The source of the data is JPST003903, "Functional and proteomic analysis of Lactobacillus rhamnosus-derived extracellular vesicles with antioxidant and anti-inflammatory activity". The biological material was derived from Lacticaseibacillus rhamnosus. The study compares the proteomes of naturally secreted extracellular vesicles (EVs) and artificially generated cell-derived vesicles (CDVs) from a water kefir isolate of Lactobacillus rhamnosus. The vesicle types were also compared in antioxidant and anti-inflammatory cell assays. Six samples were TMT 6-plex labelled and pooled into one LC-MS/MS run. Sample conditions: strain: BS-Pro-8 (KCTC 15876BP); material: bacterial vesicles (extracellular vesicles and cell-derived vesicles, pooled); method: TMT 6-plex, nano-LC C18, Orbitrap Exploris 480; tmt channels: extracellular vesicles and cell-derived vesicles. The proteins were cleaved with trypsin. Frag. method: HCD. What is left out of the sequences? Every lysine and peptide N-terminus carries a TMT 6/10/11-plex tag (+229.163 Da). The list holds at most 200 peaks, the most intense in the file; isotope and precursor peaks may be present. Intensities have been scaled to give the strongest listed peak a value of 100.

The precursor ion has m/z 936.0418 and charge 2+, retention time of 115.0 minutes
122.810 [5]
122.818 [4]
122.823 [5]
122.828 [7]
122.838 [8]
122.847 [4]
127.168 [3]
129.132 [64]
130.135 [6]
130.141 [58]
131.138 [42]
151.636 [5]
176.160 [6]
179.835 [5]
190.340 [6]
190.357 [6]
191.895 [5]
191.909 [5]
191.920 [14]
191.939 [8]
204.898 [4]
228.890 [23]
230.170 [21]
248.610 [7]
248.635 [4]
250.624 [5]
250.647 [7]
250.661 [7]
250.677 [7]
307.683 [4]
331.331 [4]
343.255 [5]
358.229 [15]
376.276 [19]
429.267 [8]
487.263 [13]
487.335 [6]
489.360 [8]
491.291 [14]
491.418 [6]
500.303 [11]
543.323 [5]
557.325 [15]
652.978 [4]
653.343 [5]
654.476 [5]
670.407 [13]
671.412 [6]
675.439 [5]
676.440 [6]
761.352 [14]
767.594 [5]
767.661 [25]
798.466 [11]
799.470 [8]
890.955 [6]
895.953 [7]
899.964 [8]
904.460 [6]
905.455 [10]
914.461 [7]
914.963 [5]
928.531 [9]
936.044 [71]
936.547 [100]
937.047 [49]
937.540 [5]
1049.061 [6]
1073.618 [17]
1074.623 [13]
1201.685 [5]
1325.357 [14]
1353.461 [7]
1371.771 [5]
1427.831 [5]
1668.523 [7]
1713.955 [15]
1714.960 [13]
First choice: QAAGIQPATEWLK
How sure: 99%
Not ruled out: none
Mods: only the fixed ones | Explained intensity: 58% | Cleavages seen: 9 of 12 | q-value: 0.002 | Precursor neutral mass: 1870.069 Da | Termini: one end was not made by the enzyme
Assignments:
129.13 → reporter
130.14 → reporter
130.14 → reporter
131.14 → reporter
230.17 → whole tag
358.23 → b1
376.28 → y1
429.27 → b2
489.36 → y2
500.30 → b3
557.33 → b4
670.41 → b5
671.41 → b5 isotope
675.44 → y3
798.47 → b6
799.47 → b6 isotope
936.04 → parent^2+
936.55 → parent^2+ isotope
937.05 → parent^2+ 2nd isotope
1073.62 → y7
1074.62 → y7 isotope
1201.69 → y8
1371.77 → y10